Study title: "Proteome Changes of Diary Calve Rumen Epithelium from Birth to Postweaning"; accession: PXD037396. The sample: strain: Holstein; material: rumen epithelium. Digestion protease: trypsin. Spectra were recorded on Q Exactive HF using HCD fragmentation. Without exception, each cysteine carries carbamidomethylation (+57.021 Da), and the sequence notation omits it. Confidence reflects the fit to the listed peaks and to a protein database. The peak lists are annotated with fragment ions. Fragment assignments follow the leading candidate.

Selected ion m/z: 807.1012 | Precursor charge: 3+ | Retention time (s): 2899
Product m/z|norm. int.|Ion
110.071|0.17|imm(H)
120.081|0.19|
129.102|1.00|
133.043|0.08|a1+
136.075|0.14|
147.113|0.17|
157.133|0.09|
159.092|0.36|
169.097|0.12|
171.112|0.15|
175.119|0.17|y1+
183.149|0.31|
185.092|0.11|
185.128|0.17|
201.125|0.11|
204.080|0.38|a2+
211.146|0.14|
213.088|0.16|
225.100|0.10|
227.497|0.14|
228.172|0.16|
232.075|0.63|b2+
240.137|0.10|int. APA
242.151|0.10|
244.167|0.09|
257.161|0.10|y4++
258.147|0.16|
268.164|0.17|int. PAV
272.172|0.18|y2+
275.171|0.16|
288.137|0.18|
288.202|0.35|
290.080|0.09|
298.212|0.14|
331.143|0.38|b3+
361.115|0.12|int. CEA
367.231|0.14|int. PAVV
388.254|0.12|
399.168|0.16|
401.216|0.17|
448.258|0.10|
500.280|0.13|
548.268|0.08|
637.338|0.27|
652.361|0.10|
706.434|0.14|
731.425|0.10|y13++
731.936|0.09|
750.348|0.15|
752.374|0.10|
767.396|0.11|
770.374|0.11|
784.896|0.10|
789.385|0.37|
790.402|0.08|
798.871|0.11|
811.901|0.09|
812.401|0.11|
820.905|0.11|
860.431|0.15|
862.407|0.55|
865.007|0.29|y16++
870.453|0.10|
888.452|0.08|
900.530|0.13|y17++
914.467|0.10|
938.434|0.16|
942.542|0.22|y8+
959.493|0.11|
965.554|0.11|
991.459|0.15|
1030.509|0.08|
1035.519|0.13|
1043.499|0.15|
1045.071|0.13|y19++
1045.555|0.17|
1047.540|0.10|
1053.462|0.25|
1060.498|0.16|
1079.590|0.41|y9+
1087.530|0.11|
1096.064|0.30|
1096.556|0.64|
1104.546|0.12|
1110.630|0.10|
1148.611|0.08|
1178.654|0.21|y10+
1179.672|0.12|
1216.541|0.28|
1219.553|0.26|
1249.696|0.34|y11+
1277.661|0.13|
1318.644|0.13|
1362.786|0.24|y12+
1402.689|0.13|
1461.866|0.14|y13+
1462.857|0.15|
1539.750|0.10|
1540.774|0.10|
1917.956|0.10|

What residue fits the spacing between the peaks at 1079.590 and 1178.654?
The residue mass of valine (V) is 99.068, which matches the gap of 99.064.

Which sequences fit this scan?
CAVCEAPAVVIAVHSQTIQIPR, fairly confident, 90%

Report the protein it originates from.
Collagen type IV alpha 5 chain (COL4A5, A0A3Q1M0M2), residues 1570 to 1591.

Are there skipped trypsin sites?
There are none.

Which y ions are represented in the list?
y1, y2, y4, y8, y9, y10, y11, y12, y13, y16, y17 and y19.

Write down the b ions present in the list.
b2 and b3.